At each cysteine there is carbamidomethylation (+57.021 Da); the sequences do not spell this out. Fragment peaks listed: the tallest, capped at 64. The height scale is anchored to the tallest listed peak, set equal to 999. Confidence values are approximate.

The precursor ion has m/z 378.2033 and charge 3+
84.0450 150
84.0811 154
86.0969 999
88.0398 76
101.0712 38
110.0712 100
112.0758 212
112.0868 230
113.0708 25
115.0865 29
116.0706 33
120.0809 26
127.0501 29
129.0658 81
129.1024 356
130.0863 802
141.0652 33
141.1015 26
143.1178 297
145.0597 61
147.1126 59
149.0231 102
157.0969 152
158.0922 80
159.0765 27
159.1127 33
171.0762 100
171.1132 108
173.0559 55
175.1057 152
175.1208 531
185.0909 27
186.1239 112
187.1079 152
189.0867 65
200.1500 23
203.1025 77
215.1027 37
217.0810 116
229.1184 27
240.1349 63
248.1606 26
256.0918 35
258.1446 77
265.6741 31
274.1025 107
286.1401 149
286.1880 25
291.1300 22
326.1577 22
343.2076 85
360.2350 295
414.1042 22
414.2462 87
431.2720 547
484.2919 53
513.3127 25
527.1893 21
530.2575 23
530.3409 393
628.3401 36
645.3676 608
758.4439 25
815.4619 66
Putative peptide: TTDGIDVAGKR (confidence 0.99)
Molecular formula: C46H81N15O18; Intensity explained: 68%; Bond coverage: 6 of 10; Observed mass: 1131.588 Da
Fragment matches:
84.0450 150 ?
84.0811 154 imm K-NH3
86.0969 999 imm L/I
88.0398 76 imm D
101.0712 38 int(AG-CO)
110.0712 100 ?
112.0758 212 ?
112.0868 230 imm R-NH3
113.0708 25 ?
115.0865 29 ?
116.0706 33 ?
120.0809 26 ?
127.0501 29 ?
129.0658 81 int(AG)
129.1024 356 ?
130.0863 802 ?
141.0652 33 ?
141.1015 26 ?
143.1178 297 int(GI-CO)
145.0597 61 int(DG-CO)
147.1126 59 ?
149.0231 102 ?
157.0969 152 ?
158.0922 80 y1-NH3
159.0765 27 ?
159.1127 33 ?
171.0762 100 ?
171.1132 108 int(GI)
173.0559 55 int(DG)
175.1057 152 a2
175.1208 531 y1
185.0909 27 b2-H2O
186.1239 112 int(GK)
187.1079 152 int(DV-CO)
189.0867 65 int(TD-CO)
200.1500 23 ?
203.1025 77 b2
215.1027 37 int(DV)
217.0810 116 int(TD)
229.1184 27 int(ID)
240.1349 63 ?
248.1606 26 ?
256.0918 35 int(TDG-H2O)
258.1446 77 ?
265.6741 31 y5 2+
274.1025 107 int(TDG)
286.1401 149 int(DGI)
286.1880 25 y2-NH3
291.1300 22 ?
326.1577 22 ?
343.2076 85 y3-NH3
360.2350 295 y3
414.1042 22 ?
414.2462 87 y4-NH3
431.2720 547 y4
484.2919 53 ?
513.3127 25 y5-NH3
527.1893 21 ?
530.2575 23 ?
530.3409 393 y5
628.3401 36 y6-NH3
645.3676 608 y6
758.4439 25 ?
815.4619 66 ?

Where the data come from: Sample source (organism): Hyphomicrobium sp. MC8b. Conditions of this sample: strain: MC8b; material: cells; medium: mineral minimal medium; time: exponential phase; genome: PRJEB40967. Proteolytic enzyme: trypsin. Instrument used: Q Exactive HF.